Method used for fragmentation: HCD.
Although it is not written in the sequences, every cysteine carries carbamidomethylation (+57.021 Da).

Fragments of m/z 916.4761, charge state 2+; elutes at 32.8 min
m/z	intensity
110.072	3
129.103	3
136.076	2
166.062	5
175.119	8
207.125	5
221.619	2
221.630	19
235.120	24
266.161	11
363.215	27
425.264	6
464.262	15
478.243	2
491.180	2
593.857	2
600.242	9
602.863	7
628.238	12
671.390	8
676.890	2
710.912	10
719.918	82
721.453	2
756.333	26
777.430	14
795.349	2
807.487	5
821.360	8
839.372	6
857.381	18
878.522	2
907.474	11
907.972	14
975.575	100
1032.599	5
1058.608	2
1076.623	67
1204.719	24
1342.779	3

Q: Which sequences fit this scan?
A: YDDPHKTPASPVVHIR
Estimated confidence: 99%

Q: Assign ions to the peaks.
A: 110.072 imm. H, 136.076 imm. Y, 175.119 y1, 207.125 internal-PH-CO, 235.120 internal-PH, 266.161 internal-HK, 363.215 internal-PHK, 425.264 y3, 464.262 internal-PHKT, 478.243 internal-DPHK, 491.180 b4, 593.857 y11-H2O^2, 600.242 a5, 602.863 y11^2, 628.238 b5, 671.390 y12^2, 710.912 y13-H2O^2, 719.918 y13^2, 756.333 b6, 777.430 y14^2, 807.487 y7, 839.372 b7-H2O, 857.381 b7, 878.522 y8, 907.474 prec-H2O^2, 907.972 prec-NH3^2, 975.575 y9, 1058.608 y10-H2O, 1076.623 y10, 1204.719 y11

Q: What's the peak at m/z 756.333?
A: The identity of the m/z 756.333 peak is b6: the first 6 residues (YDDPHK), charge 1+.